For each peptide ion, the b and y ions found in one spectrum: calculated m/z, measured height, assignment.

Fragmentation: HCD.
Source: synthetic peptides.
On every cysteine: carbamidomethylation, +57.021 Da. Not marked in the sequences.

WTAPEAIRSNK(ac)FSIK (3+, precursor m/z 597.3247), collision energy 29
147.113 11 y1
260.197 5 y2
288.134 12 b2
347.229 5 y3
359.171 1 b3
494.297 2 y4
511.293 3 y8^2+
567.835 4 y9^2+
603.354 13 y10^2+
667.875 11 y11^2+
716.401 98 y12^2+
751.920 100 y13^2+
802.444 66 y14^2+
822.431 7 b14^2+

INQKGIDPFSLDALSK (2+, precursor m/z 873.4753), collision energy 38
147.113 32 y1
228.134 56 b2
234.145 100 y2
347.229 29 y3
356.193 31 b3
418.266 57 y4
484.288 6 b4
533.293 36 y5
541.309 28 b5
550.790 4 b10^2+
603.324 10 y11^2+
646.377 16 y6
654.393 12 b6
664.846 3 b12^2+
695.882 9 y13^2+
733.409 27 y7
769.420 25 b7
816.933 2 y15^2+
866.473 2 b8
880.477 8 y8
977.530 98 y9
1013.541 5 b9
1092.557 17 y10
1100.573 3 b10
1205.641 5 y11
1262.663 29 y12
1390.758 10 y13

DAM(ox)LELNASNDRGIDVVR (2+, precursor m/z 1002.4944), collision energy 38
175.119 67 y1
187.071 9 b2
274.187 7 y2
334.107 19 b3
373.256 100 y3
447.191 4 b4
488.283 7 y4
522.283 2 y9^2+
576.233 2 b5
601.318 4 y11^2+
658.388 17 y6
714.881 24 y13^2+
779.403 2 y14^2+
814.489 15 y7
835.945 11 y15^2+
944.981 2 y17^2+